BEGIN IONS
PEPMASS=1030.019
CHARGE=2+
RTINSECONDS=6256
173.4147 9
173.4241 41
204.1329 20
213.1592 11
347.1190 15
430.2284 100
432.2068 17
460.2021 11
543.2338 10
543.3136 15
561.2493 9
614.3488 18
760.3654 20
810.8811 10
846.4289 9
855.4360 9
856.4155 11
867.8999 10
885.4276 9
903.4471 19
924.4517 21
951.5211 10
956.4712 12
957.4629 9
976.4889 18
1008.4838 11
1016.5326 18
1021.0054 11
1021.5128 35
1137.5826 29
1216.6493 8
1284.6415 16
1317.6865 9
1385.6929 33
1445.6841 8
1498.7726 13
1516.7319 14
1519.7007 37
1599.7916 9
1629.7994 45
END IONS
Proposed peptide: SGSDITLTFGEHTVALPEGK
Est. probability: 0.99
Could also be: -
Bonds covered: 11 of 19; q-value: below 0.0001; Source protein: Multiple sugar transport system ATP-binding protein (ABID13_000392, A0ABV2FRX1); Location: 250-269; Measured neutral mass: 2058.023 Da
Annotation: 204.13 = y2, 430.23 = y4, 543.31 = y5, 614.35 = y6, 951.52 = y9, 1137.58 = y11, 1284.64 = y12, 1385.69 = y13, 1498.77 = y14, 347.12 = b4, 460.20 = b5, 561.25 = b6, 1445.68 = b14, 1516.73 = b15, 1629.80 = b16, 543.23 = b6-H2O, 432.21 = a5, 1021.01 = precursor-H2O++, 1021.51 = precursor-NH3++

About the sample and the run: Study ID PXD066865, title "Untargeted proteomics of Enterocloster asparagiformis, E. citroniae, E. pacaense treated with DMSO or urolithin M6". Sample details: material: cell lysate; treatment: vehicle (DMSO); time: 4 h. Peptides were generated by digestion with trypsin. Mass spectrometer used: Orbitrap Fusion.